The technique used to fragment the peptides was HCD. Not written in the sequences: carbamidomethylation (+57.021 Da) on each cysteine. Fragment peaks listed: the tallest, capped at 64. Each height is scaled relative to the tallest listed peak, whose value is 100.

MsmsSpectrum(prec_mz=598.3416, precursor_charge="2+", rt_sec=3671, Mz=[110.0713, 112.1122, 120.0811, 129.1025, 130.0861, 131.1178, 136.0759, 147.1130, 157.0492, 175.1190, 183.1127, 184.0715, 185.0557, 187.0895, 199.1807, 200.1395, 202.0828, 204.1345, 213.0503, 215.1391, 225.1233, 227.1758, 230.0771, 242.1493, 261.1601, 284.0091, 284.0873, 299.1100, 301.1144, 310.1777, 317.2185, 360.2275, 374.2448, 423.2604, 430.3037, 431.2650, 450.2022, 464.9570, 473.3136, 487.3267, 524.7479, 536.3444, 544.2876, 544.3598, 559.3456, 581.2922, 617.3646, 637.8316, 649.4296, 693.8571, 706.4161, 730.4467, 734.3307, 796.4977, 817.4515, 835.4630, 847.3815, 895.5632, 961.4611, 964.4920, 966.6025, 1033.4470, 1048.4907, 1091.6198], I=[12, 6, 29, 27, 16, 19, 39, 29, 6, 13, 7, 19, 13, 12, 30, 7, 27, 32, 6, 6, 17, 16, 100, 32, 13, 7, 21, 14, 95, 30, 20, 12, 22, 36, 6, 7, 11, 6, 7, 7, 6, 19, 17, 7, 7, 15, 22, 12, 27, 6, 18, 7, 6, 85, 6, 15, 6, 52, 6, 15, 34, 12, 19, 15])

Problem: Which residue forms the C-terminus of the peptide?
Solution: K = lysine.

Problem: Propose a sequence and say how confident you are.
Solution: NDAVFLILYK (confident, 99%)

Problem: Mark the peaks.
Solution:
147.11: y1+
310.18: y2+
423.26: y3+
536.34: y4+
649.43: y5+
796.50: y6+
895.56: y7+
966.60: y8+
230.08: b2+
301.11: b3+
129.10: y1-H2O+
130.09: y1-NH3+
213.05: b2-NH3+
284.09: b3-NH3+
202.08: a2+
199.18: internal LI-CO
227.18: internal LI
261.16: internal FL
360.23: internal VFL
374.24: internal FLI
431.27: internal AVFL
473.31: internal VFLI
487.33: internal FLIL
120.08: immonium F
136.08: immonium Y

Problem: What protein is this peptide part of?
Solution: Eukaryotic translation initiation factor 3 subunit L (EIF3L, Q9Y262), residues 124 to 133.

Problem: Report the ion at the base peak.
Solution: Ion b2+ is the peak at m/z 230.0771: the first 2 residues (ND), charge 1+.

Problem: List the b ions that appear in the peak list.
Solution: b2 and b3.